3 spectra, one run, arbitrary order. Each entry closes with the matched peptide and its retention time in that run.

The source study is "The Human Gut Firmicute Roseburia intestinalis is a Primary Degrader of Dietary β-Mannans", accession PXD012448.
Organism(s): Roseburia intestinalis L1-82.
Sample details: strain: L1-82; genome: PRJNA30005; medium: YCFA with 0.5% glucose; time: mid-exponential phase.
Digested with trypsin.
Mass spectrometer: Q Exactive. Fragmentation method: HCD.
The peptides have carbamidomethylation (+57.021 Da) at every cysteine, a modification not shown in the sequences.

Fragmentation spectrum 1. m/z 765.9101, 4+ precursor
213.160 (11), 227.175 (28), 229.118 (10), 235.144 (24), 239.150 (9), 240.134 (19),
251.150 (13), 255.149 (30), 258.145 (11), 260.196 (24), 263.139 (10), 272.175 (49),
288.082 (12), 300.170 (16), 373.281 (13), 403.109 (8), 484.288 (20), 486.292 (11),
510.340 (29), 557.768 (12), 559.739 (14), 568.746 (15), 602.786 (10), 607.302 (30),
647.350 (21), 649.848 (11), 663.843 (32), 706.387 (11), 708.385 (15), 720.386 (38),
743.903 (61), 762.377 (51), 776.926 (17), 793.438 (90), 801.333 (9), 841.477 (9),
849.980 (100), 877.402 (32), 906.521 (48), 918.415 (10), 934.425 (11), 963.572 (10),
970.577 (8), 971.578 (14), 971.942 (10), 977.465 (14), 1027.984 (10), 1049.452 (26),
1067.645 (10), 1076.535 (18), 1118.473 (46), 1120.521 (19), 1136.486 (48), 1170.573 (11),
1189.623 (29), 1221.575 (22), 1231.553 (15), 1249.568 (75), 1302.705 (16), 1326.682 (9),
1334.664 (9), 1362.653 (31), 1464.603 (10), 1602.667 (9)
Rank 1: VREVYDN(+0.98)GDSLIIVATDRISAFDHILK
Posterior probability: 99%
Peak identities: 213.160 int IV, 227.175 int LI, 229.118 int EV, 235.144 int VY-CO, 239.150 b_2-NH3, 251.150 int HI, 260.196 y_2, 263.139 int VY, 288.082 int DN(+0.98)G, 373.281 y_3, 403.109 int DN(+0.98)GD, 484.288 b_4, 510.340 y_4, 559.739 b_10-H2O++, 568.746 b_10++, 647.350 b_5, 708.385 y_12++, 743.903 y_13++, 762.377 b_6, 793.438 y_14++, 849.980 y_15++, 877.402 b_7, 906.521 y_16++, 934.425 b_8, 1049.452 b_9, 1118.473 b_10-H2O, 1136.486 b_10, 1221.575 a_11, 1231.553 b_11-H2O, 1249.568 b_11, 1334.664 a_12, 1362.653 b_12
Eluted at 54.3 min

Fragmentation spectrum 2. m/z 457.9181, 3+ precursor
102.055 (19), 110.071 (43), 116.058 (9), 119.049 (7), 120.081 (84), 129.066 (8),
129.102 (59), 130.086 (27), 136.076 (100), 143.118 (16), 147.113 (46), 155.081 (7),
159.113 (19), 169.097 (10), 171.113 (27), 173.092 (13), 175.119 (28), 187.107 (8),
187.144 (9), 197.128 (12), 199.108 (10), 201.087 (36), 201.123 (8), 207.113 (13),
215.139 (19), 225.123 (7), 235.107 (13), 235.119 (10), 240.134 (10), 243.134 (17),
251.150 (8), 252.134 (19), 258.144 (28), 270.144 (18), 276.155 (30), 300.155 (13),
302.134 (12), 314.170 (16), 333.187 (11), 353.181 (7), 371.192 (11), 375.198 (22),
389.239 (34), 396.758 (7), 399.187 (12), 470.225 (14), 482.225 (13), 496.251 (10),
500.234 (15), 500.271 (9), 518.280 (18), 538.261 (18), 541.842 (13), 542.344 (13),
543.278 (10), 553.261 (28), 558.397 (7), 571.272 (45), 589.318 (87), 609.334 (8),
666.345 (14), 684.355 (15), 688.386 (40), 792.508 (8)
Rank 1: TPATEALVAELEK
Posterior probability: 99%
Peak identities: 102.055 E immonium, 129.102 y_1-H2O, 130.086 y_1-NH3, 147.113 y_1, 155.081 int AT-H2O, 169.097 int PA, 171.113 a_2, 173.092 int AT, 199.108 b_2, 201.087 int EA, 215.139 int EL-CO, 225.123 int EL-H2O, 243.134 int EL, 252.134 b_3-H2O, 258.144 y_2-H2O, 270.144 b_3, 276.155 y_2, 300.155 int VAE, 302.134 int ATE, 314.170 int EAL, 353.181 b_4-H2O, 371.192 b_4, 389.239 y_3, 399.187 int PATE, 470.225 int PATEA, 482.225 b_5-H2O, 500.234 b_5, 500.271 y_4-H2O, 518.280 y_4, 543.278 a_6, 553.261 b_6-H2O, 571.272 b_6, 589.318 y_5, 666.345 b_7-H2O, 684.355 b_7, 688.386 y_6
Eluted at 38.4 min

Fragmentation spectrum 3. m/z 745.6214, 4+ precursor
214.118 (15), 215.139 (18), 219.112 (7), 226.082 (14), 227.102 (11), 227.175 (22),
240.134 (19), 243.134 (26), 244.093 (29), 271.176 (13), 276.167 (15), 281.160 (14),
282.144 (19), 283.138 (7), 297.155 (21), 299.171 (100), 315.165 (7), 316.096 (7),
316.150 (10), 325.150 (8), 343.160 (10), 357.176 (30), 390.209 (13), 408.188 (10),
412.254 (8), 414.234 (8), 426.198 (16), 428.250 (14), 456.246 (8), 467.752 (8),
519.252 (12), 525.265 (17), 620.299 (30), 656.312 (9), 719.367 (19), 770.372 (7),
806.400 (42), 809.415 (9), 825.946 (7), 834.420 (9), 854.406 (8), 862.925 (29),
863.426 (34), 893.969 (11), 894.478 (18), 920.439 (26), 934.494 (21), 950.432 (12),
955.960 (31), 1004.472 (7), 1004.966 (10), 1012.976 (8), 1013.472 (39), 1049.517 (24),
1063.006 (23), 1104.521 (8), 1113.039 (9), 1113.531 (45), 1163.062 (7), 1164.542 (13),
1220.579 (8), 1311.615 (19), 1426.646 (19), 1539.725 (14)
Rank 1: NALLENVTVDAN(+0.98)GKIDFDDKSVTENTR
Posterior probability: 98%
Peak identities: 214.118 int NV, 215.139 int LE-CO, 226.082 int EN-H2O, 227.175 int LL, 243.134 int LE, 244.093 int EN, 271.176 a_3, 276.167 y_2, 281.160 b_3-H2O, 282.144 b_3-NH3, 297.155 int NVT-H2O, 299.171 b_3, 315.165 int NVT, 316.150 int TVD, 325.150 int ENV-H2O, 343.160 int ENV, 357.176 int LEN, 390.209 y_3, 412.254 b_4, 414.234 int NVTV, 456.246 int LENV, 467.752 y_8++, 519.252 y_4, 525.265 y_9++, 620.299 y_5, 656.312 y_11++, 719.367 y_6, 770.372 y_13++, 806.400 y_7, 834.420 y_14++, 854.406 y_15-NH3++, 862.925 y_15++, 863.426 y_15++ M+1, 920.439 y_16++, 934.494 y_8, 955.960 y_17++, 1004.472 y_18-H2O++, 1004.966 y_18-NH3++, 1013.472 y_18++, 1049.517 y_9, 1063.006 y_19++, 1104.521 y_20-H2O++, 1113.531 y_20++, 1163.062 y_21++, 1164.542 y_10, 1311.615 y_11, 1426.646 y_12, 1539.725 y_13
Eluted at 36.7 min